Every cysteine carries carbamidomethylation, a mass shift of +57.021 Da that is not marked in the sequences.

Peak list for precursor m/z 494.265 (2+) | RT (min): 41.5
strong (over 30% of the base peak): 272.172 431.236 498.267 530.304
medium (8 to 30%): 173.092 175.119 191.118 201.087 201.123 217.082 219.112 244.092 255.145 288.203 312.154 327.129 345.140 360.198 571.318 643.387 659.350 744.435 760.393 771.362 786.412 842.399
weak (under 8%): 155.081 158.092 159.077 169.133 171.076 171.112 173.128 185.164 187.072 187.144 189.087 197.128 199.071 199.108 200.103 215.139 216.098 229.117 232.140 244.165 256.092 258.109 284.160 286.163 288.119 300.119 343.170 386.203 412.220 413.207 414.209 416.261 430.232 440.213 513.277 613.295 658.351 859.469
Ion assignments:
y1	175.119
y2	232.140
y3	360.198
y4	431.236
y5	530.304
y6	643.387
y7	744.435
y8	859.469
y8(2+)	430.232
b3	244.092
b4	345.140
y1-NH3	158.092
y3-NH3	343.170
y4-NH3	414.209
y5-NH3	513.277
b4-H2O	327.129
b5-H2O	440.213
a3	216.098
int(AD-CO)	159.077
int(VA)	171.112
int(AD)	187.072
int(TI-CO)	187.144
int(DT-CO)	189.087
int(TI-H2O)	197.128
int(DT-H2O)	199.071
int(AQ)	200.103
int(TI)	215.139
int(DT)	217.082
int(ADT)	288.119
Interpretation: GADTIVAQGR
Confidence in the match: 99%
Modifications: none
Calculated mass: 986.5145 Da
Intensity explained: 49%
Source protein: Transglycosylase SLT domain-containing protein (SPO2296, Q5LR36)
Position in protein: 101-110
Precursor neutral mass: 986.515 Da
Order not shown by the fragments: G1-A2

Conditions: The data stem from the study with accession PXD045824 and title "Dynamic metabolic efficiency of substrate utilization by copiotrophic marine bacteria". Species in the dataset: Alteromonas macleodii and Ruegeria pomeroyi DSS-3. Sample conditions: strain: DSS-3; material: cells; medium: acetate. Digestion was done with trypsin. Acquisition was done on Orbitrap Fusion.